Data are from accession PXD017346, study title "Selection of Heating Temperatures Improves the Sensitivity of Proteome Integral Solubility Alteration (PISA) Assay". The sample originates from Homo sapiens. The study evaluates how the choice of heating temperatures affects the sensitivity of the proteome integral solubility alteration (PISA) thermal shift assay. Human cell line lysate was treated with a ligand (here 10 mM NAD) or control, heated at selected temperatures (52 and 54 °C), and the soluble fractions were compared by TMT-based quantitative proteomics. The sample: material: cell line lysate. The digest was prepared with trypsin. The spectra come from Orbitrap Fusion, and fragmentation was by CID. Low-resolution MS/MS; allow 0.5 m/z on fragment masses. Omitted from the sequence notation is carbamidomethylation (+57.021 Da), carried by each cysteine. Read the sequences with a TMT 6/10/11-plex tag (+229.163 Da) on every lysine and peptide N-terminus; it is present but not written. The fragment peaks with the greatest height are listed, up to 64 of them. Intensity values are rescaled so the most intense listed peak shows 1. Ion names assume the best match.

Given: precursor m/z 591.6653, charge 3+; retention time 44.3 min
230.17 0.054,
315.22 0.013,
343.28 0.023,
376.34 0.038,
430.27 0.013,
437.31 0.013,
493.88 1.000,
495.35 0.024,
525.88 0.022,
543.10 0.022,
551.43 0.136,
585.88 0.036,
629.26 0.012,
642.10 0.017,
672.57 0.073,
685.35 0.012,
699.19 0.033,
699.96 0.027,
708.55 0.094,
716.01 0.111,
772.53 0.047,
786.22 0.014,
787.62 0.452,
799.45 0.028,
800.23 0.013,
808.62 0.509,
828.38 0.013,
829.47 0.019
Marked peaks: 376.34 (y1 +K), 493.88 (y6²⁺), 551.43 (y7²⁺ +D), 716.01 (y10²⁺ +SLE), 343.28 (b1 +I), 787.62 (b5), 585.88 (p-H2O³⁺)
Likeliest peptide: ISLEDIQAFEK + a sodium ion in place of a proton (+21.982 Da) (site open) (prob. 90%)
Protein's organism: Homo sapiens